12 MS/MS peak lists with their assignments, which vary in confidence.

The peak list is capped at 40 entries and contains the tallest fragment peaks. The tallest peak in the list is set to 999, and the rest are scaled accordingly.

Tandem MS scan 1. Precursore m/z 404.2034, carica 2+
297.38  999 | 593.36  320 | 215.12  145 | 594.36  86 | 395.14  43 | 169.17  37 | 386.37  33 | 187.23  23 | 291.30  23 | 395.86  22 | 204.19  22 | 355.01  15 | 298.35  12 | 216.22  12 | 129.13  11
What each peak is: 593.36 is y5, 297.38 is y5++, 215.12 is b2 +VD, 187.23 is a2, 395.14 is p-H2O++, 594.36 is y5 M+1
Match: VDPGYTR
ID confidence: very likely, 90%
Alternatives: none found
Share of listed intensity explained: 90%

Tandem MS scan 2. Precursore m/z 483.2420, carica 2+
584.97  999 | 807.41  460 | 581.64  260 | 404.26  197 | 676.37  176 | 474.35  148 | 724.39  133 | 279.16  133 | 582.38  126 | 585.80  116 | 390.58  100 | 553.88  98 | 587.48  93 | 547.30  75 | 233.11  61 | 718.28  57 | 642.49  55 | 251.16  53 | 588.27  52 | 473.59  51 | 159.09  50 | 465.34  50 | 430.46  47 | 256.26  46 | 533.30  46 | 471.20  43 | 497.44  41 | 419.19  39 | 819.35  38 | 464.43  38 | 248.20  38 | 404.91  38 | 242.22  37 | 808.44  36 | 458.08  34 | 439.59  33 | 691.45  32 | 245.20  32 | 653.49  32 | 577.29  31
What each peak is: 248.20 is y2 +TK, 547.30 is y4 +WL, 676.37 is y5 +E, 807.41 is y6 +M, 404.26 is y6++, 419.19 is b4, 718.28 is b6 +WL, 819.35 is b7 +T, 577.29 is a5, 474.35 is p-H2O++, 808.44 is y6 M+1
Match: SAMEWLTK
ID confidence: near certain, 99%
Alternatives: none found
Share of listed intensity explained: 31%

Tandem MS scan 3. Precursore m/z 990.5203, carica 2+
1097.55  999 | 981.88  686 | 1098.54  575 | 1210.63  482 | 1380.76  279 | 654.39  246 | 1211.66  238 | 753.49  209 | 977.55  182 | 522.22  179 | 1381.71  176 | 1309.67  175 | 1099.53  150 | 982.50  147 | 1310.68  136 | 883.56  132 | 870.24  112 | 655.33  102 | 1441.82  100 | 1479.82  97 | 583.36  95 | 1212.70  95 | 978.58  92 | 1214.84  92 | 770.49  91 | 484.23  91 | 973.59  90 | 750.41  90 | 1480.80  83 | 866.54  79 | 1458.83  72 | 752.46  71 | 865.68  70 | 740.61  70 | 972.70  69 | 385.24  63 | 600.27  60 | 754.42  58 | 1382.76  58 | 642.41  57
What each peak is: 522.22 is y4, 750.41 is y6 +LD, 1097.55 is y9 +PHI, 1210.63 is y10 +L, 1309.67 is y11 +V, 1380.76 is y12 +A, 1479.82 is y13 +V, 740.61 is y13++, 870.24 is y15++ +C[Carbamidomethyl]V, 600.27 is b5, 770.49 is b7 +AV, 883.56 is b8 +L, 1458.83 is b13, 385.24 is b3-NH3, 484.23 is b4-NH3, 583.36 is b5-NH3, 654.39 is b6-NH3, 752.46 is b7-H2O, 753.49 is b7-NH3, 866.54 is b8-NH3, 1441.82 is b13-NH3, 981.88 is p-H2O++, 655.33 is b6-NH3 M+1, 754.42 is b7-NH3 M+1, 1098.54 is y9 M+1, 1211.66 is y10 M+1, 1310.68 is y11 M+1, 1381.71 is y12 M+1, 1480.80 is y13 M+1
Match: QLC[Carbamidomethyl]VVAVLPHILDC[Carbamidomethyl]QSK
ID confidence: near certain, 99%
Alternatives: none found
Share of listed intensity explained: 84%

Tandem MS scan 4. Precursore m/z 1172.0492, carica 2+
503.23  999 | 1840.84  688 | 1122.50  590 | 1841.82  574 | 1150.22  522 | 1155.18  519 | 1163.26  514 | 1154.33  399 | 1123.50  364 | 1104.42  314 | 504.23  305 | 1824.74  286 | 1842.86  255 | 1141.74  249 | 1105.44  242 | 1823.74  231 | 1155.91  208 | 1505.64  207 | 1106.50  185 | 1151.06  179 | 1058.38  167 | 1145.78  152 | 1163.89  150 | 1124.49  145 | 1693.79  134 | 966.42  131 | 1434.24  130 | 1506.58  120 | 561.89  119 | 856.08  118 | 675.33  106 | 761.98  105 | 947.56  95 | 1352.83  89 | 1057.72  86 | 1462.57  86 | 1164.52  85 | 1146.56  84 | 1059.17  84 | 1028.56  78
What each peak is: 503.23 is y5, 675.33 is y7 +GD, 1122.50 is y10 +QYR, 761.98 is y14++, 856.08 is y16++ +ST, 1840.84 is b17, 1505.64 is y14-NH3, 1693.79 is y16-NH3, 1823.74 is y17 or b17-NH3, 1163.26 is p-H2O++, 504.23 is y5 M+1, 1123.50 is y10 M+1, 1506.58 is y14-NH3 M+1, 1841.82 is b17 M+1
Match: NNGYAISTPTSDQYRGDGIASR
ID confidence: very likely, 90%
Alternatives: none found
Share of listed intensity explained: 50%

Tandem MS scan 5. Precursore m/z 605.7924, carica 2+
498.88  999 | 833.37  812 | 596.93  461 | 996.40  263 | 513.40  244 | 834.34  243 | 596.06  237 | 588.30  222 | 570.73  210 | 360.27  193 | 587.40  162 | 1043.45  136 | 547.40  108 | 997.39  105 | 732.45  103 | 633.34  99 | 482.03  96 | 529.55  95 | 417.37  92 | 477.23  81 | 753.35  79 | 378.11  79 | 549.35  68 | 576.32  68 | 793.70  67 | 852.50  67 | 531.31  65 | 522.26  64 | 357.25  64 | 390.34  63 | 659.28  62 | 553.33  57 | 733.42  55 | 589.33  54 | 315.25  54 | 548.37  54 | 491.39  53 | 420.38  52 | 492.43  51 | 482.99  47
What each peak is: 420.38 is y3 +IC[Carbamidomethyl]K, 833.37 is y7, 417.37 is y7++, 996.40 is y8 +Y, 498.88 is y8++, 549.35 is y9++ +T, 378.11 is b3 +ITY, 360.27 is b3-H2O, 659.28 is b6-NH3, 596.93 is p-H2O++, 834.34 is y7 M+1, 997.39 is y8 M+1
Match: ITYPSNDIC[Carbamidomethyl]K
ID confidence: very likely, 90%
Alternatives: none found
Share of listed intensity explained: 55%

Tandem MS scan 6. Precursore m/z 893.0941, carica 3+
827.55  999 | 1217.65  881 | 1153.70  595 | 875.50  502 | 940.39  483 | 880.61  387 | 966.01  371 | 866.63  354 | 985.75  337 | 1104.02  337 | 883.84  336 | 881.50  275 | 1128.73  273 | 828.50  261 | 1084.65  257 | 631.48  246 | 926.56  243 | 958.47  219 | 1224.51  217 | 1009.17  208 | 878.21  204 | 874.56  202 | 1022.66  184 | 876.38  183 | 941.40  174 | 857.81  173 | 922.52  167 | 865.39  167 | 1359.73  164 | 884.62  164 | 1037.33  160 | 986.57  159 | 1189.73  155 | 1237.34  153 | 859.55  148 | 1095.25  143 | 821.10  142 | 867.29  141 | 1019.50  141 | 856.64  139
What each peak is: 926.56 is y8, 821.10 is y15++, 856.64 is y16++ +A, 1009.17 is y19++ +GFT, 1189.73 is y22++ +DDM, 865.39 is b8, 1037.33 is b10 +TA, 1104.02 is b21++, 1153.70 is b22++ +V, 1217.65 is b23++ +Q, 1019.50 is b10-H2O, 1095.25 is b21-H2O++, 1237.34 is b12 or y23-H2O++
Match: DAIDDMGFTASLSTDNPEVQVVQPK
ID confidence: very likely, 90%
Alternatives: none found
Share of listed intensity explained: 31%

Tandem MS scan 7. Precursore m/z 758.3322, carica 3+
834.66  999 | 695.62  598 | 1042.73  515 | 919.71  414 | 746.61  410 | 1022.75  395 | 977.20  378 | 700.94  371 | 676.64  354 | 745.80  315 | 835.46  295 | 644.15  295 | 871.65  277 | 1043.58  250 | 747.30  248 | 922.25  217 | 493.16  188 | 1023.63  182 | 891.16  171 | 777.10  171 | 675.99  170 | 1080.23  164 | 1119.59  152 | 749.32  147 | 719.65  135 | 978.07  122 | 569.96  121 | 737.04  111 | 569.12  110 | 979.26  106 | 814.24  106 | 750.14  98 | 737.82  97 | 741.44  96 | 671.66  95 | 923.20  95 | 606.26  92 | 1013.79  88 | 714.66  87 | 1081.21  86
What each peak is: 569.96 is y11++, 675.99 is y13++ +PD, 719.65 is y14++ +S, 777.10 is y15++ +D, 834.66 is y16++ +D, 891.16 is y17++ +I, 919.71 is y18++ +G, 977.20 is y19++ +D, 1042.73 is y20++ +M, 695.62 is y20+++, 493.16 is b4, 606.26 is b5 +I, 745.80 is b14++
Match: [Acetyl]-M[Oxidation]MDGIDDSPDLLAGDGGDKHR
ID confidence: likely, 70%
Alternatives: [Acetyl]-MM[Oxidation]DGIDDSPDLLAGDGGDKHR, long shot, 20%

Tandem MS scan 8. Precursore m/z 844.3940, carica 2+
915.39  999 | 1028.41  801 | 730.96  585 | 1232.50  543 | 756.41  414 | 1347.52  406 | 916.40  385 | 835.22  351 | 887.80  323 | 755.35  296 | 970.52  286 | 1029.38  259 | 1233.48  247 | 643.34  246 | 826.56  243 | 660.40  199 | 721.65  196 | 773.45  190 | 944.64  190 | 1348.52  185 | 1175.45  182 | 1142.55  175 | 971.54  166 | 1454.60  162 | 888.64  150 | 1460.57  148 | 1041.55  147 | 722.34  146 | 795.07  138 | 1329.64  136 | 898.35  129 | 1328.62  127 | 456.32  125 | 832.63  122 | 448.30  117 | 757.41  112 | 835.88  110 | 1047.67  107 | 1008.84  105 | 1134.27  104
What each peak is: 448.30 is y4, 755.35 is y6 +C[Carbamidomethyl]F, 915.39 is y7 +C[Carbamidomethyl], 1028.41 is y8 +I, 1175.45 is y9 +F, 1232.50 is y10 +G, 1347.52 is y11 +D, 1460.57 is y12 +I, 730.96 is y12++, 456.32 is b4, 660.40 is b6 +GF, 773.45 is b7 +I, 1454.60 is b12, 898.35 is y7-NH3, 643.34 is b6-NH3, 835.22 is p-H2O++, 916.40 is y7 M+1, 1029.38 is y8 M+1, 1233.48 is y10 M+1, 1348.52 is y11 M+1
Match: LNIDGFIC[Carbamidomethyl]C[Carbamidomethyl]FDVSK
ID confidence: near certain, 99%
Alternatives: none found
Share of listed intensity explained: 65%

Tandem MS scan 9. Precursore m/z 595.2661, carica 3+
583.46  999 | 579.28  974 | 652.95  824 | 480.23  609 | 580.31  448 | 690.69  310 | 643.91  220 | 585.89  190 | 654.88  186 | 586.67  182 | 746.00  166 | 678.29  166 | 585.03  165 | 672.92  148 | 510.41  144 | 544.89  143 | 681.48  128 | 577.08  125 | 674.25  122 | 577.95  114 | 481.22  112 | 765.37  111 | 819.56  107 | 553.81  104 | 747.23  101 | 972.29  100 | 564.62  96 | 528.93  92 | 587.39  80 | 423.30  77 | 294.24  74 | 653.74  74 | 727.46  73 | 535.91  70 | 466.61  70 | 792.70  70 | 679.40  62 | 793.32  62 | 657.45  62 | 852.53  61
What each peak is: 294.24 is y2 +FK, 423.30 is y3 +E, 480.23 is y4 +G, 579.28 is y5 +V, 765.37 is y7 +SV, 852.53 is y8 +S, 674.25 is b6, 466.61 is b8++ +EE, 510.41 is b9++ +S, 553.81 is b10++ +S, 652.95 is b12++ +VV, 681.48 is b13++ +G, 746.00 is b14++ +E, 819.56 is b15++ +F, 544.89 is b10-H2O++, 643.91 is b12-H2O++, 678.29 is y6 or y12++, 481.22 is y4 M+1, 580.31 is y5 M+1
Match: GKDEEDEESSVVGEFK
ID confidence: near certain, 99%
Alternatives: none found
Share of listed intensity explained: 58%

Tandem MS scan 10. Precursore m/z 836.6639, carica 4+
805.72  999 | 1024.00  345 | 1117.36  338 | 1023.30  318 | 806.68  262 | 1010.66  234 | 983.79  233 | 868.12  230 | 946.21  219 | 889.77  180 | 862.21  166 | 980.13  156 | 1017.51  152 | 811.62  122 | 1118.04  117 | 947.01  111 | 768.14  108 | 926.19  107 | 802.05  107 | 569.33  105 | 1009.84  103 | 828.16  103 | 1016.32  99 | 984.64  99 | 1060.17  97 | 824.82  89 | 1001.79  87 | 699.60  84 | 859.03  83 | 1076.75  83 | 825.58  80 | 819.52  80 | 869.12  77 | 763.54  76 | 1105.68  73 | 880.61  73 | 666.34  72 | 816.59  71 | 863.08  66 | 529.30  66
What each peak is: 699.60 is y12++, 805.72 is y14++ +PD, 862.21 is y15++ +I, 926.19 is y16++ +Q, 983.79 is y17++ +D, 1076.75 is y19++ +DA, 1023.30 is y27+++, 811.62 is b14++, 868.12 is b15++ +I, 859.03 is b15-H2O++, 819.52 is a7
Match: YIPKETDDTEDADQIPDIPLDKDDILEVK
ID confidence: very likely, 90%
Alternatives: none found
Share of listed intensity explained: 40%

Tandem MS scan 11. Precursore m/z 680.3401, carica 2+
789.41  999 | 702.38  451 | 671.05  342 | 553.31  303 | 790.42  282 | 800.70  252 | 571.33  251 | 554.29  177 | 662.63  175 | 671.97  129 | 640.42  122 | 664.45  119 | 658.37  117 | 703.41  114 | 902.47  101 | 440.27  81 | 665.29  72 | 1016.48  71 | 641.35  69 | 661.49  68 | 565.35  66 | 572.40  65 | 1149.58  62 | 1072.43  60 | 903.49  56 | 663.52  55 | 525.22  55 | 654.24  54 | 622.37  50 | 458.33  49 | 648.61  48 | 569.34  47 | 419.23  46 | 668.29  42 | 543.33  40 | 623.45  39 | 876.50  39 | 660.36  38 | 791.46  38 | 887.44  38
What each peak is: 419.23 is y3 +DER, 702.38 is y6 +PSV, 789.41 is y7 +S, 902.47 is y8 +I, 1016.48 is y9 +N, 565.35 is y10++ +L, 458.33 is b4, 571.33 is b5 +I, 658.37 is b6 +S, 440.27 is b4-H2O, 553.31 is b5-H2O, 640.42 is b6-H2O, 543.33 is a5, 671.05 is p-H2O++, 572.40 is b5 M+1, 703.41 is y6 M+1, 790.42 is y7 M+1, 903.49 is y8 M+1
Match: ETLNISPSVDER
ID confidence: near certain, 99%
Alternatives: none found
Share of listed intensity explained: 67%

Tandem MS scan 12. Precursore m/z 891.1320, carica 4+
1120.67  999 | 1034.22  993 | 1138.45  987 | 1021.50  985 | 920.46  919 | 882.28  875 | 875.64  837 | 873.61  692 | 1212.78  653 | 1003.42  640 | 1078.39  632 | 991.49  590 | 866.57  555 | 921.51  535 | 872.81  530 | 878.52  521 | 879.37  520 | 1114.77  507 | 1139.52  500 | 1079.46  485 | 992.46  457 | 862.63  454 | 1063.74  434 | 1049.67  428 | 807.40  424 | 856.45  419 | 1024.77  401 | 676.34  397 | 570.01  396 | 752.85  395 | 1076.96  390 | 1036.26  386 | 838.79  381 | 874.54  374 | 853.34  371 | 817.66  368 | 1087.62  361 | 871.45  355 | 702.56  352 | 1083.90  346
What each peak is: 991.49 is y10, 1138.45 is y11 +F, 1034.22 is y19++, 676.34 is b6, 807.40 is b7 +M, 920.46 is b8 +I, 1021.50 is b9 +T, 1078.39 is b10 +G, 1212.78 is b21++, 921.51 is b8 M+1, 992.46 is y10 M+1, 1079.46 is b10 M+1, 1139.52 is y11 M+1
Match: MEGPTC[Carbamidomethyl]MITGPC[Carbamidomethyl]C[Carbamidomethyl]PNDIDFNIFGQDGTTEVGK
ID confidence: very likely, 90%
Alternatives: none found
Share of listed intensity explained: 39%

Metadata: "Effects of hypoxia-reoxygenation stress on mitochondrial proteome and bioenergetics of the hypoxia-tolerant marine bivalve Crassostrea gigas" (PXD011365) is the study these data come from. The analysed material came from Magallana gigas. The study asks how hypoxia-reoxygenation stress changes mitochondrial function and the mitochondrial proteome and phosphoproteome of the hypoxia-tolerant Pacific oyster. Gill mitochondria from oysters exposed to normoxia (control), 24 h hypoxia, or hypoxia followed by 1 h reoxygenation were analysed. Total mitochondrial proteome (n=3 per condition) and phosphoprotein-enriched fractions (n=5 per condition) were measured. Proteins were proteolysed with trypsin. Fragments were measured at unit resolution, so match them within 0.5 m/z.